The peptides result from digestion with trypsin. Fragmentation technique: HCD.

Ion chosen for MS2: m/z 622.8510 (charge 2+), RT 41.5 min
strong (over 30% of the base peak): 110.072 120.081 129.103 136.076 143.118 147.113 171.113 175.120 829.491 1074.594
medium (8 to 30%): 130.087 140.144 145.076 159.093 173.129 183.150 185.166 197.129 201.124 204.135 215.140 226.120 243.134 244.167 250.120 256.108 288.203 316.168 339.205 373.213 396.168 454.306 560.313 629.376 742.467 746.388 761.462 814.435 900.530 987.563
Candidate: AVSSASLNNLLR
P(correct): 0.99
Lower-ranked matches: none
Modifications: none; Chemical formula: C52H93N17O18; Mass error: -0.8 ppm; Backbone bonds with an ion: 8 of 11; Residues the ladder does not order: A1-V2, N8-L10
Labelled peaks: 175.120: y1+, 288.203: y2+, 629.376: y5+, 742.467: y6+, 829.491: y7+, 900.530: y8+, 987.563: y9+, 1074.594: y10+, 171.113: b2+, 143.118: a2+